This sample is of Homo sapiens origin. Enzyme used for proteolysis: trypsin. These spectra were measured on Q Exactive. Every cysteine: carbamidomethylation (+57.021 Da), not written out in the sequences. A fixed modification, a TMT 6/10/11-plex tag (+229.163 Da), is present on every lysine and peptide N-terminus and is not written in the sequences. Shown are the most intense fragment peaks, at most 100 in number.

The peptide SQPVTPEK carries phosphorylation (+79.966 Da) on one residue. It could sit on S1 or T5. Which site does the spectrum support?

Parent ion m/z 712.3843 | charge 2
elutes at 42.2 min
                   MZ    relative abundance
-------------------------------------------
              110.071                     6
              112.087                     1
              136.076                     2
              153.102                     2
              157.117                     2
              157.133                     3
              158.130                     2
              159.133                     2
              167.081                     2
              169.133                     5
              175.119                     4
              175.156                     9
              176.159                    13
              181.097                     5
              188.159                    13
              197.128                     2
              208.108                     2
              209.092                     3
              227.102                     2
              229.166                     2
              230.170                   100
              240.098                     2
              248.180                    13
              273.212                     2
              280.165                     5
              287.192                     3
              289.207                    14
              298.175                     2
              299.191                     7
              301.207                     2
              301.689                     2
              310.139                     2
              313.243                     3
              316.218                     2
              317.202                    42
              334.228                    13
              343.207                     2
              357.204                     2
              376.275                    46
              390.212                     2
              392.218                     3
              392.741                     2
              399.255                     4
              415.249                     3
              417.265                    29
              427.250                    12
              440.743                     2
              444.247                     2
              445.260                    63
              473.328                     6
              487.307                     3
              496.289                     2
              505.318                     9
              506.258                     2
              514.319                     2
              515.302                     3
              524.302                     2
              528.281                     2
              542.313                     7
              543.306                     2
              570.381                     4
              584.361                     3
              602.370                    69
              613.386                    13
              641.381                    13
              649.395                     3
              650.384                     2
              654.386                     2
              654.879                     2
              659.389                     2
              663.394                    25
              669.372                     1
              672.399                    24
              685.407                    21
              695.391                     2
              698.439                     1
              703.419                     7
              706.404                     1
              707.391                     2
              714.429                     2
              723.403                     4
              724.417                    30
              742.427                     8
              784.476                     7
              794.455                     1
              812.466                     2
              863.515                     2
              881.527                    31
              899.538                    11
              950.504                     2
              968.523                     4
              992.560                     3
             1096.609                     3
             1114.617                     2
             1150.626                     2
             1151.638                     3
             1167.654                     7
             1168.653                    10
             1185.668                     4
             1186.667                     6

Take b1 at 317.202, b2 at 445.260 and b4 at 641.381: this evidence fits T5 and not S1. With the modification at T5, the peptide reads SQPVT[Phospho]PEK.

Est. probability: 99%
Interpreted peaks:
  169.133 internal-PV-CO
  197.128 internal-PV
  209.092 internal-PE-H2O
  227.102 internal-PE
  230.170 cleaved tag
  289.207 a1
  317.202 b1
  343.207 y4-H3PO4++
  376.275 y1
  392.741 y5-H3PO4++
  417.265 a2
  427.250 b2-H2O
  445.260 b2
  487.307 y2-H2O
  505.318 y2
  514.319 a3
  524.302 b3-H2O
  542.313 b3
  584.361 y3-H2O
  602.370 y3
  613.386 a4
  641.381 b4
  663.394 parent-H3PO4++
  685.407 y4-H3PO4
  724.417 b5-H3PO4
  784.476 y5-H3PO4
  881.527 y6-H3PO4
  950.504 b7-H3PO4